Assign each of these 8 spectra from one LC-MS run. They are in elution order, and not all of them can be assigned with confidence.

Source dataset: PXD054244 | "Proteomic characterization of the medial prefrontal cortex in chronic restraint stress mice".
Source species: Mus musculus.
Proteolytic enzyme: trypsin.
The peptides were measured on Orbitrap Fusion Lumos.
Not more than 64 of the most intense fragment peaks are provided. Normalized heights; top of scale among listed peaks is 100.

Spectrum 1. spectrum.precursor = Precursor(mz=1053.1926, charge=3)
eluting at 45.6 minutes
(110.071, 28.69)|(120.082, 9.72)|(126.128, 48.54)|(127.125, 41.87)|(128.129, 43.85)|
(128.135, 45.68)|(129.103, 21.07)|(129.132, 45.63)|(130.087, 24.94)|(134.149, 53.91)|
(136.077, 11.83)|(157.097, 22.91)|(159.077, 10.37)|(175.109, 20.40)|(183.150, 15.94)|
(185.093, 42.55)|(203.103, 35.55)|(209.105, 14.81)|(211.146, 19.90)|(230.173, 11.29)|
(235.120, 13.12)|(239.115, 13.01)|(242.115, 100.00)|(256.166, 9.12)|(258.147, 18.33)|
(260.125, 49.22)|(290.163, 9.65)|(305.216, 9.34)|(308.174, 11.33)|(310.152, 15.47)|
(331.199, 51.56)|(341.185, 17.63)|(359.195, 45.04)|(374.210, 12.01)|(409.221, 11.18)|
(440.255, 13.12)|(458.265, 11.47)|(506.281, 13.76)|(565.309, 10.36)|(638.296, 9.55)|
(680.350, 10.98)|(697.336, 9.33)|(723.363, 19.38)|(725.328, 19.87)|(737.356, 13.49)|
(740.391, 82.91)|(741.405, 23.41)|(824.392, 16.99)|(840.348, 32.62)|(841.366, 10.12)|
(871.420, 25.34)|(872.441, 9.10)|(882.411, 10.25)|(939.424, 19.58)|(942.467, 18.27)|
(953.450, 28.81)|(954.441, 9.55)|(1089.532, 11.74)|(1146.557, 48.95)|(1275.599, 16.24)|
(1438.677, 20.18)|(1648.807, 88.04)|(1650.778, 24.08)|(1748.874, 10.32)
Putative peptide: TTGVVLDSGDGVTHAVPIYEGFAMPHSIMR, probability 90%
Modified residues: none
Mass error: +5.9 ppm
Cleavages seen: 13 of 29
Fragment annotation: [(110.071, "Imm-H"), (120.082, "Imm-F"), (129.103, "internal-GV-CO"), (136.077, "Imm-Y"), (157.097, "internal-GV"), (159.077, "internal-TG"), (175.109, "a2"), (183.150, "internal-PI-CO"), (185.093, "b2-H2O"), (203.103, "b2"), (209.105, "internal-HA"), (211.146, "internal-PI"), (235.120, "internal-PH"), (239.115, "internal-TH"), (242.115, "b3-H2O"), (256.166, "internal-GVV"), (258.147, "internal-TGV"), (260.125, "b3"), (308.174, "internal-HAV"), (310.152, "internal-THA"), (331.199, "a4"), (341.185, "b4-H2O"), (359.195, "b4"), (374.210, "internal-PIY"), (409.221, "internal-VTHA"), (440.255, "b5-H2O"), (458.265, "b5"), (506.281, "y4"), (638.296, "y11++"), (723.363, "y6-NH3"), (740.391, "y6"), (871.420, "y7"), (942.467, "y8"), (1089.532, "y9"), (1146.557, "y10"), (1275.599, "y11"), (1438.677, "y12"), (1648.807, "y14")]

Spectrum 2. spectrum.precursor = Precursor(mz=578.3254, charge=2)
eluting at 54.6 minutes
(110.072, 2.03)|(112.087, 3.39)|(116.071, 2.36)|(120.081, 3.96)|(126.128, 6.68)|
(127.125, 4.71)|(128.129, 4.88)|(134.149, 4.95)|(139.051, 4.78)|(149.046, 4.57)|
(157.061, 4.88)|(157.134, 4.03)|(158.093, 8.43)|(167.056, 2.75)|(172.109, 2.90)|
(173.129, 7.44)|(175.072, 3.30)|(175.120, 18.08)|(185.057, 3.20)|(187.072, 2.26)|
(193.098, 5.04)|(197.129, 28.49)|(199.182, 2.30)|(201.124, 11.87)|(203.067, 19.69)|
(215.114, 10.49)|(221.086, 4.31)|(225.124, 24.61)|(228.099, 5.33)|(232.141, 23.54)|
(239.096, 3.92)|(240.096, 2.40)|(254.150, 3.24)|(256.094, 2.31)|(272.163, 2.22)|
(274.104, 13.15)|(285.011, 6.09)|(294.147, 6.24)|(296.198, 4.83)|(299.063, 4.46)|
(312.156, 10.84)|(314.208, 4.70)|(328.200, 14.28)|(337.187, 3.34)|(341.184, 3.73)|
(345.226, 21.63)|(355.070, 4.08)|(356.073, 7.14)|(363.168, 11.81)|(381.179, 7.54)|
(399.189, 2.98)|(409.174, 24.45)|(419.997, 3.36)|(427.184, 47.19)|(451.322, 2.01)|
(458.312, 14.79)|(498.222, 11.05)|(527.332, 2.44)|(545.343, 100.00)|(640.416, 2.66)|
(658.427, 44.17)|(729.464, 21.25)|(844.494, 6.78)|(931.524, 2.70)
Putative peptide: Q(-nh3)LSDAISIIGR, probability 75%
Fragment annotation: [(112.087, "Imm-R-NH3"), (158.093, "y1-NH3"), (173.129, "internal-LS-CO"), (175.072, "internal-SD-CO"), (175.120, "y1"), (185.057, "internal-SD-H2O"), (187.072, "internal-DA"), (197.129, "a2"), (201.124, "internal-LS"), (203.067, "internal-SD"), (215.114, "y2-NH3"), (225.124, "b2"), (232.141, "y2"), (254.150, "internal-AIS-H2O"), (256.094, "internal-SDA-H2O"), (272.163, "internal-AIS"), (274.104, "internal-SDA"), (294.147, "b3-H2O"), (296.198, "internal-ISI-H2O"), (312.156, "b3"), (314.208, "internal-ISI"), (328.200, "y3-NH3"), (345.226, "y3"), (399.189, "a4"), (409.174, "b4-H2O"), (427.184, "b4"), (458.312, "y4"), (498.222, "b5"), (527.332, "y5-H2O"), (545.343, "y5"), (640.416, "y6-H2O"), (658.427, "y6"), (729.464, "y7"), (844.494, "y8"), (931.524, "y9")]

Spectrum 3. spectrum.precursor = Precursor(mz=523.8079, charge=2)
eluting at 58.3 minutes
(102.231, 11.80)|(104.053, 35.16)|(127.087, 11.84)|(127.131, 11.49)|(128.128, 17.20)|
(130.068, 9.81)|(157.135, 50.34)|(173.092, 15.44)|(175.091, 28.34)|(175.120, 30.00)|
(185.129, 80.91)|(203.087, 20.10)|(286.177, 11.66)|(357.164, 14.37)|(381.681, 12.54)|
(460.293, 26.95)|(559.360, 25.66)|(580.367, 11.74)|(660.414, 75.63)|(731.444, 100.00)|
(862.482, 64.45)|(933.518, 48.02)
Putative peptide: IAMATVTALR, probability 99%
Modified residues: none
Mass error: +5.6 ppm
Cleavages seen: 7 of 9
Fragment annotation: [(104.053, "Imm-M"), (157.135, "a2"), (173.092, "internal-AT"), (175.091, "internal-AM-CO"), (175.120, "y1"), (185.129, "b2"), (203.087, "internal-AM"), (286.177, "internal-TAL"), (460.293, "y4"), (559.360, "y5"), (660.414, "y6"), (731.444, "y7"), (862.482, "y8"), (933.518, "y9")]

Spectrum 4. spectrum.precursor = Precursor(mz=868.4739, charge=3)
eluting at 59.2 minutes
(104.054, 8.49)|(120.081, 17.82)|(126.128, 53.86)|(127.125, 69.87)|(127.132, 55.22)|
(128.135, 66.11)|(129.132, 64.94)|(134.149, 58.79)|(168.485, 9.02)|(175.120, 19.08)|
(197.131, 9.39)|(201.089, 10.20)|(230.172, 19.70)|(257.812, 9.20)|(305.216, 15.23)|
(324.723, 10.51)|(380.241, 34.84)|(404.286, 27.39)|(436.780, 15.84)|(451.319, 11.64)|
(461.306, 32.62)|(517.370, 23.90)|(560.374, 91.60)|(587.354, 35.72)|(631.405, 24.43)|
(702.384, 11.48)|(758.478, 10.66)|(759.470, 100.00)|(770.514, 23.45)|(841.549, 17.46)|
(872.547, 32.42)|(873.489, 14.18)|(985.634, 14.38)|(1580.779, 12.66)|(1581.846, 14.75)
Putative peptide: LRAAHLPLLTIEPPSDSSVDLSDR as its M+1 isotope, probability 30%; EVFTNMEQNFLNRPITPIRKR, probability 10%
The evidence is split between these peptides.
Fragment annotation for the first candidate: [(175.120, "y1"), (380.241, "b7++"), (436.780, "b8++"), (759.470, "b7"), (872.547, "b8"), (985.634, "b9")]

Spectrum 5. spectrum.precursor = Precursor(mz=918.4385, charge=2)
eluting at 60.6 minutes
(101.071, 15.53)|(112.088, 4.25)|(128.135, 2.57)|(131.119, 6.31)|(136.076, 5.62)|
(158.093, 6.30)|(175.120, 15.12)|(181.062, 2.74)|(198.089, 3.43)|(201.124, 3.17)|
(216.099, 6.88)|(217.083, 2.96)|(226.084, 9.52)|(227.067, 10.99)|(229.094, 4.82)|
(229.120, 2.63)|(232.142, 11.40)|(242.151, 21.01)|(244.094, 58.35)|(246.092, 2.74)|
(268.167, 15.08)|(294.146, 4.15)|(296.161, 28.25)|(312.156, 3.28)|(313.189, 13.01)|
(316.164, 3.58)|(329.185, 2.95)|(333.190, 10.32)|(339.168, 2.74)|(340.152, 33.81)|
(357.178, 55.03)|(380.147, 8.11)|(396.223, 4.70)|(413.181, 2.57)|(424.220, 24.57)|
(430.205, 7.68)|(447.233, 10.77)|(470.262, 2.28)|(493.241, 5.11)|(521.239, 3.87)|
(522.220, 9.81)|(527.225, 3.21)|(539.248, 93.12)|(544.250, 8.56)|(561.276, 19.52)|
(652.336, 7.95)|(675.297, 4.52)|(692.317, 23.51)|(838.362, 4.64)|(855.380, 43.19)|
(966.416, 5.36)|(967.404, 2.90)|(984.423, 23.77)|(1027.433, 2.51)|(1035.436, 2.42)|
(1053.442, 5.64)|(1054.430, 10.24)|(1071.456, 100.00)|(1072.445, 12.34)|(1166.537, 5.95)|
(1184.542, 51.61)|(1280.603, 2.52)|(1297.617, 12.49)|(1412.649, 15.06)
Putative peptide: QALQ(-nh3)DLLSEYMNNTGR, probability 65%; Q(-nh3)ALQDLLSEYMNNTGR, probability 5%
The fragments leave the site open.
Fragment annotation for the first candidate: [(101.071, "a1"), (112.088, "Imm-R-NH3"), (136.076, "Imm-Y"), (158.093, "y1-NH3"), (175.120, "y1"), (198.089, "internal-NT-H2O"), (201.124, "internal-LS"), (216.099, "internal-NT"), (217.083, "internal-SE"), (227.067, "internal-Q(-nh3)D"), (229.094, "internal-NN"), (229.120, "internal-DL"), (232.142, "y2"), (246.092, "internal-MN"), (296.161, "b3-NH3"), (313.189, "b3"), (316.164, "y3-NH3"), (333.190, "y3"), (340.152, "internal-LQ(-nh3)D"), (380.147, "internal-SEY"), (396.223, "a4"), (424.220, "b4"), (430.205, "y4-NH3"), (447.233, "y4"), (521.239, "b5-H2O"), (522.220, "b5-NH3"), (527.225, "y9-H2O++"), (539.248, "b5"), (544.250, "y5-NH3"), (561.276, "y5"), (652.336, "b6"), (675.297, "y6-NH3"), (692.317, "y6"), (855.380, "y7"), (966.416, "y8-H2O"), (967.404, "y8-NH3"), (984.423, "y8"), (1053.442, "y9-H2O"), (1054.430, "y9-NH3"), (1071.456, "y9"), (1166.537, "y10-H2O"), (1184.542, "y10"), (1280.603, "y11-NH3"), (1297.617, "y11"), (1412.649, "y12")]

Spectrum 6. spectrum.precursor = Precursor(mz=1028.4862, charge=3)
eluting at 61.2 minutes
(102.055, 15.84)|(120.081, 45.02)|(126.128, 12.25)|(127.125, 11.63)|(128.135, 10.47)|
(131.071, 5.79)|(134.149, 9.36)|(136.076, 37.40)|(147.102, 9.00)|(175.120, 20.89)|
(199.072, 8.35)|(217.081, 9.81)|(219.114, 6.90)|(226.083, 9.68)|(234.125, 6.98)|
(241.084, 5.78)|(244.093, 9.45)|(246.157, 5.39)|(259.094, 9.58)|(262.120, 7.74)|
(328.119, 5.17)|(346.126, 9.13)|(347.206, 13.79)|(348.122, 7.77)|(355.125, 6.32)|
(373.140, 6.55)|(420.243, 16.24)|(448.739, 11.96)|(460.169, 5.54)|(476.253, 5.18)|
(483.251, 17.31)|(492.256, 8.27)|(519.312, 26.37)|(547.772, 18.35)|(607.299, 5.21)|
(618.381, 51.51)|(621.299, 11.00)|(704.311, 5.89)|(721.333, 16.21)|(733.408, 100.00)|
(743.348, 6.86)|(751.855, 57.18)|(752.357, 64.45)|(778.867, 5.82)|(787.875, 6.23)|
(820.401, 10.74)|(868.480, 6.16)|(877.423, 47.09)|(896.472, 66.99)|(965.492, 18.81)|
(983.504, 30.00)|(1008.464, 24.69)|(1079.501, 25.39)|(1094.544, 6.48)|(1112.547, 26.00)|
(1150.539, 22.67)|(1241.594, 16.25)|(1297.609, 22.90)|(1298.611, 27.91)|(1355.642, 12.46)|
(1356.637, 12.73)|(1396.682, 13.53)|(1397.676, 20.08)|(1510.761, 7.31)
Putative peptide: SLDDSTELFTN(deam)HKHLMTEPPMPEVSAR, probability 45%; SLDDSTELFTNHKHLMTEPPMPEVSAR as its M+1 isotope, probability 5%
Either deamidation, or the instrument picked a heavier isotope.
Fragment annotation for the first candidate: [(102.055, "Imm-E"), (120.081, "Imm-F"), (175.120, "y1"), (246.157, "y2"), (483.251, "y9-H2O++"), (492.256, "y9++"), (547.772, "y10-H2O++"), (607.299, "y11++"), (965.492, "y9-H2O"), (983.504, "y9"), (1008.464, "b9"), (1094.544, "y10-H2O"), (1112.547, "y10")]

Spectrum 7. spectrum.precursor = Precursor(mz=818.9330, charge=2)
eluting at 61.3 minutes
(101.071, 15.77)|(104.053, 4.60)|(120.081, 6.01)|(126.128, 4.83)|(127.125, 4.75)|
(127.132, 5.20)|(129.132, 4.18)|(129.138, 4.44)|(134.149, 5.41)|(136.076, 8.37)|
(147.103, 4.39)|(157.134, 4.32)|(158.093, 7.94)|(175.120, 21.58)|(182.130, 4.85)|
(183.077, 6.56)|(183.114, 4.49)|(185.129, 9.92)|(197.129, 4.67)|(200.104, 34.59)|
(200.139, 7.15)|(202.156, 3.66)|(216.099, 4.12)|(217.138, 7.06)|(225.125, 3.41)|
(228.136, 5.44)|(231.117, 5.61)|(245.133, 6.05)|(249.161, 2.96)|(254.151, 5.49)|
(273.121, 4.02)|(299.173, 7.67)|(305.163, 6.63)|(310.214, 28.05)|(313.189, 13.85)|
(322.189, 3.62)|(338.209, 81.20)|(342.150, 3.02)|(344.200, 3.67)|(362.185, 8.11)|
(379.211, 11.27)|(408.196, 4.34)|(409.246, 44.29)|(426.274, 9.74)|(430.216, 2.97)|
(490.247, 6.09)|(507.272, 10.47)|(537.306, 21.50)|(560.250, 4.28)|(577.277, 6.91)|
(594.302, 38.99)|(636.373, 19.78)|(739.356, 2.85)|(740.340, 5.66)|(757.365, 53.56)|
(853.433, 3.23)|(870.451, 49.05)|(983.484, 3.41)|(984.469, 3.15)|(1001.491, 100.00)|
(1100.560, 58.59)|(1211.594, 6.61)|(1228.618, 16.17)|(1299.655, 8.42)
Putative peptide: Q(-nh3)LIAQVMLYSQGFR, probability 70%
Fragment annotation: [(101.071, "Imm-Q"), (104.053, "Imm-M"), (120.081, "Imm-F"), (136.076, "Imm-Y"), (157.134, "internal-IA-CO"), (158.093, "y1-NH3"), (175.120, "y1"), (185.129, "internal-IA"), (197.129, "a2"), (200.104, "internal-AQ"), (200.139, "internal-QV-CO"), (216.099, "internal-SQ"), (217.138, "internal-ML-CO"), (225.125, "b2"), (228.136, "internal-QV"), (231.117, "internal-VM"), (245.133, "internal-ML"), (273.121, "internal-SQG"), (299.173, "internal-AQV"), (305.163, "y2-NH3"), (310.214, "a3"), (313.189, "internal-IAQ"), (322.189, "y2"), (338.209, "b3"), (344.200, "internal-VML"), (362.185, "y3-NH3"), (379.211, "y3"), (408.196, "internal-MLY"), (409.246, "b4"), (426.274, "internal-LIAQ"), (430.216, "internal-AQVM"), (490.247, "y4-NH3"), (507.272, "y4"), (537.306, "b5"), (577.277, "y5-NH3"), (594.302, "y5"), (636.373, "b6"), (739.356, "y6-H2O"), (740.340, "y6-NH3"), (757.365, "y6"), (870.451, "y7"), (983.484, "y8-H2O"), (984.469, "y8-NH3"), (1001.491, "y8"), (1100.560, "y9"), (1211.594, "y10-NH3"), (1228.618, "y10"), (1299.655, "y11")]

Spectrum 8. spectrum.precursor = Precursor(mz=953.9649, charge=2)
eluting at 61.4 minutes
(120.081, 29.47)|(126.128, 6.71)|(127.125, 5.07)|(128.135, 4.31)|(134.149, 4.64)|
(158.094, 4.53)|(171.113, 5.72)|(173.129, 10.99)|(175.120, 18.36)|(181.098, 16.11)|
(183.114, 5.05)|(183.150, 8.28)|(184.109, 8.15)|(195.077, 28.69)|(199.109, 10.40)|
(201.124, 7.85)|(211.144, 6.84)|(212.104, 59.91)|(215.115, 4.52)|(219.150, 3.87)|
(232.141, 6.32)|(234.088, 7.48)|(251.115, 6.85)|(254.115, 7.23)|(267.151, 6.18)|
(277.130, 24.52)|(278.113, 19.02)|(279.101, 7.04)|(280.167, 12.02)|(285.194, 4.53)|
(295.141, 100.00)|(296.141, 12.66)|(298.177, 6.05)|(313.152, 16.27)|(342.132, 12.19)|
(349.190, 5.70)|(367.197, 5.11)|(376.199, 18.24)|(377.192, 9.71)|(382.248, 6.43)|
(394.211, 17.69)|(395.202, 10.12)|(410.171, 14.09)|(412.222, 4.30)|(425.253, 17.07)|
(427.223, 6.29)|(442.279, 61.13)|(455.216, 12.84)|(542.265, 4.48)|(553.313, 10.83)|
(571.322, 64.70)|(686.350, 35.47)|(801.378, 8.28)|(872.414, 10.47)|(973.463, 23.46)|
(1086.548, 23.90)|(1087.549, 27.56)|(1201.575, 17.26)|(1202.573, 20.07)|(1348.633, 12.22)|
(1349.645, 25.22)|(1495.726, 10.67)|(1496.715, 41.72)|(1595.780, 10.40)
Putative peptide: NPTVFFDITADDEPLGR, probability 99%
Modified residues: none
Mass error: +2.3 ppm
Cleavages seen: 14 of 16
Fragment annotation: [(120.081, "Imm-F"), (158.094, "y1-NH3"), (171.113, "internal-LG"), (173.129, "internal-TV-CO"), (175.120, "y1"), (181.098, "internal-PT-H2O"), (183.114, "internal-TV-H2O"), (183.150, "internal-PL-CO"), (184.109, "a2"), (195.077, "b2-NH3"), (199.109, "internal-PT"), (201.124, "internal-TV"), (211.144, "internal-PL"), (212.104, "b2"), (215.115, "y2-NH3"), (232.141, "y2"), (280.167, "internal-PTV-H2O"), (295.141, "b3-H2O"), (298.177, "internal-PTV"), (313.152, "b3"), (342.132, "internal-DEP"), (394.211, "b4-H2O"), (410.171, "internal-FFD"), (412.222, "b4"), (425.253, "y4-NH3"), (442.279, "y4"), (455.216, "internal-DEPL"), (542.265, "b5-NH3"), (553.313, "y5-H2O"), (571.322, "y5"), (686.350, "y6"), (801.378, "y7"), (872.414, "y8"), (973.463, "y9"), (1086.548, "y10"), (1087.549, "y10 isotope"), (1201.575, "y11"), (1202.573, "y11 isotope"), (1348.633, "y12"), (1495.726, "y13")]